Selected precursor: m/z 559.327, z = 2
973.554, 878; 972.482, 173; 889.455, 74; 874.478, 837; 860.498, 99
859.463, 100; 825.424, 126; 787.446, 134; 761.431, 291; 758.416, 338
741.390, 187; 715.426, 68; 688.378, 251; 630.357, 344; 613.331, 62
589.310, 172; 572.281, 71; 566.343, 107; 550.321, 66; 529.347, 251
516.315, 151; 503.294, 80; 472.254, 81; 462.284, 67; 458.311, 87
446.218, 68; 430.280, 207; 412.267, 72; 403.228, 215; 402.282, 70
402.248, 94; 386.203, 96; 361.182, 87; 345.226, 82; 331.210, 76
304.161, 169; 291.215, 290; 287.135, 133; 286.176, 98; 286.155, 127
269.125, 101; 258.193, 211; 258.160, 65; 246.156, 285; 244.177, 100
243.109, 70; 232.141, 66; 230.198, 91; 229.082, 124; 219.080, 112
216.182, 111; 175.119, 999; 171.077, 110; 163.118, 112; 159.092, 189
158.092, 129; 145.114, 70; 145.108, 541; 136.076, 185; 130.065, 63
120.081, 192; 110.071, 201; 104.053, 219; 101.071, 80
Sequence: [iTRAQ4plex]-VSVVWVER 99%
Explained intensity: 45%; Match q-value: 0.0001; From protein: Ral GTPase-activating protein subunit beta (Ralgapb, Q8BQZ4); Residues: 1333-1340; Organism: Mus musculus; Precursor neutral mass: 1116.639 Da; Order not fixed by the main ion series: none
Interpreted peaks:
cleaved tag: 145.108
y1-NH3: 158.092
W immonium: 159.092
y1: 175.119
a1: 216.182
b1: 244.177
int(SVV): 286.176
y2-NH3: 287.135
y2: 304.161
b2: 331.210
y3-NH3: 386.203
a3: 402.282
y3: 403.228
b3-H2O: 412.267
b3: 430.280
int(SVVW): 472.254
b4: 529.347
precursor-H2O++: 550.321
y4-NH3: 572.281
y4: 589.310
y5: 688.378
b5: 715.426
y6: 787.446
y7: 874.478

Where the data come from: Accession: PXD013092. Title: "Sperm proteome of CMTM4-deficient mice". Biological source: Mus musculus. Conditions of this sample: material: sperm; itraq mix: Cmtm4 knockout and wild type. The protease here was trypsin. Note that the instrument was Q Exactive.